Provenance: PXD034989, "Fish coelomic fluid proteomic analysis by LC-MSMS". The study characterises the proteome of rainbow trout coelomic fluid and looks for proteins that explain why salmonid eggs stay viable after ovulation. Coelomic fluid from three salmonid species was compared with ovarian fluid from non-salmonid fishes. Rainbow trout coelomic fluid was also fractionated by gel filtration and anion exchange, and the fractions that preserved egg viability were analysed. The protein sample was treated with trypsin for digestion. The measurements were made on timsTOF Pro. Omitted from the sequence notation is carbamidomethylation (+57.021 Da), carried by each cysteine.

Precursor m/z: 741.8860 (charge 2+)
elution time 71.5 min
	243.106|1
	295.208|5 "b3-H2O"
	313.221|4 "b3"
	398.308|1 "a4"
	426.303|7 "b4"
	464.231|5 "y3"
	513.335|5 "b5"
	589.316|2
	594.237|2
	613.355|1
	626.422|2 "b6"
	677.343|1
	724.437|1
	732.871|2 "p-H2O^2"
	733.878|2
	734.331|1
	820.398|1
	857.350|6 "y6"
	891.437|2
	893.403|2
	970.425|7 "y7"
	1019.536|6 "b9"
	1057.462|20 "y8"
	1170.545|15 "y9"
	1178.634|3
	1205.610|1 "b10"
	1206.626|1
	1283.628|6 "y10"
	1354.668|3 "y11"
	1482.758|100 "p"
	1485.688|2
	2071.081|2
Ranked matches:
  KAILSLDYDWMK | 0.99
Precursor error: -0.9 ppm | Explained intensity: 89% | Cleavages seen: 8 of 11 | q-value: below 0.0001 | Source protein: Very low-density lipoprotein receptor-like (lrp13, A0A8C9ZWA4) | Location: 566-577 | Measured neutral mass: 1481.757 Da | Order not shown by the fragments: D7-D9, M11-K12